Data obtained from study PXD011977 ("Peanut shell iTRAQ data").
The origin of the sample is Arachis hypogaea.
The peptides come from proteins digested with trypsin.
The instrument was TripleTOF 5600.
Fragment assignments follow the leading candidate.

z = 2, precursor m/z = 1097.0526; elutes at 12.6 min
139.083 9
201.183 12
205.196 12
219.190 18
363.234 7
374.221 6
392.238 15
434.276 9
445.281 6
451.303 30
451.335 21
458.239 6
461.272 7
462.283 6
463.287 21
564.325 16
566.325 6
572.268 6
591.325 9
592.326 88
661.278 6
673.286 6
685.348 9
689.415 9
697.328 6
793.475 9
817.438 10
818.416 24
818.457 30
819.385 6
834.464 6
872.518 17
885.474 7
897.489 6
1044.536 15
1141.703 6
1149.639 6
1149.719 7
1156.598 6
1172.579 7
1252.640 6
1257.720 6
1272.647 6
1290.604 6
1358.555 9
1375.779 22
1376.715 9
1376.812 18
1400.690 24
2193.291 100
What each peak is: 793.475 (y4) | 1149.639 (y7 +QVE) | 392.238 (b1 +[iTRAQ8plex]-S) | 463.287 (b2 +A) | 592.326 (b3 +E) | 818.416 (b5 +PE) | 1044.536 (b7 +PE) | 1172.579 (b8 +Q) | 1400.690 (b10 +VE) | 566.325 (y7-H2O^2) | 564.325 (a3)
Likeliest peptide: [iTRAQ8plex]-SAEPEPEQVENLDK[iTRAQ8plex] (confidence 99%)
Modifications: an iTRAQ 8-plex tag on the N-terminus and an iTRAQ 8-plex tag on K14; Theoretical neutral mass: 2192.1422 Da; Error: -23.5 ppm; Bond coverage: 7 of 13; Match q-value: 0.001; Protein match: Low-temperature-induced 65 kDa protein (Ahy_A09g042483, A0A445BG34); Position in protein: 219-232; Organism: Arachis hypogaea; Measured neutral mass: 2192.091 Da